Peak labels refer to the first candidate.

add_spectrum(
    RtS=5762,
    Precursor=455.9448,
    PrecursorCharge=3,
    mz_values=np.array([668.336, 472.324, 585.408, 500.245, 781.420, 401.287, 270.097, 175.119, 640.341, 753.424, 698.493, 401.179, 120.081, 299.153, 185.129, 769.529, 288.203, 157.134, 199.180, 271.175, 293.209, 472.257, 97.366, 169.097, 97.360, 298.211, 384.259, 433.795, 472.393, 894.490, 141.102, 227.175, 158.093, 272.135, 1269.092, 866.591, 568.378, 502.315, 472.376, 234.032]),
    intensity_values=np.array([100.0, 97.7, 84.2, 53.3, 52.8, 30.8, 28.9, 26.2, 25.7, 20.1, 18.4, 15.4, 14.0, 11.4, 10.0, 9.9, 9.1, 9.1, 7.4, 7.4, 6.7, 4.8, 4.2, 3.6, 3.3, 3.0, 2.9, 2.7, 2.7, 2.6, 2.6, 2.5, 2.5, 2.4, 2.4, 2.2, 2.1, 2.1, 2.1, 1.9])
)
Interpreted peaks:
ion	m/z
y(1)	175.119
y(2)	288.203
y(3)	401.287
y(4)	472.324
y(5)	585.408
y(5)++	293.209
y(6)	698.493
y(7)	769.529
y(8)++	433.795
b(2)	272.135
b(3)	401.179
b(4)	500.245
b(5)++	299.153
b(6)	668.336
b(7)	781.420
y(1)-NH3	158.093
y(2)-NH3	271.175
y(3)-NH3	384.259
y(5)-NH3	568.378
a(6)	640.341
a(7)	753.424
PA-CO internal	141.102
AI-CO internal	157.134
PA internal	169.097
AI internal	185.129
IL-CO internal	199.180
IL internal	227.175
AIL internal	298.211
Possible identities:
1. RDEVPAILALLR: secure
Modifications: none | Molecular formula: C61H108N18O17 | Backbone bonds with an ion: 10 of 11 | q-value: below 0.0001 | Source protein: GCN5-related N-acetyltransferase (Pden_3790, A1B8L2) | Residues: 12-23 | Species: Paracoccus denitrificans | Measured neutral mass: 1364.813 Da

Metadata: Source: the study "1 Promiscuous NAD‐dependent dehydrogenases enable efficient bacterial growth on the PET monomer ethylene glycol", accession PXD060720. The sample is from Paracoccus denitrificans SD1. The sample: material: cells. The proteins underwent trypsin digestion. Instrument: Orbitrap Exploris 480, HCD.